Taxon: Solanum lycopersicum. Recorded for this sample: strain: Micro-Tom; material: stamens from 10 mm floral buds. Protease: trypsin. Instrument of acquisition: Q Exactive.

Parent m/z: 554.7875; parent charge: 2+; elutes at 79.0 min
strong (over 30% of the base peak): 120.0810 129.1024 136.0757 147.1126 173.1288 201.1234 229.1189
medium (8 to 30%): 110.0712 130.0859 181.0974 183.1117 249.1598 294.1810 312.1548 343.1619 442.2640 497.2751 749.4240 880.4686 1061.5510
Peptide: VEMIDNIFK (50%) or VEMIDNLFK (50%)
Precursor neutral mass: 1107.560 Da
Ions assigned, taking the likeliest candidate:
  120.0810 F immonium
  129.1024 y1-H2O
  130.0859 y1-NH3
  147.1126 y1
  201.1234 a2
  229.1189 b2
  294.1810 y2
  343.1619 internal-IDN
  749.4240 y6
  880.4686 y7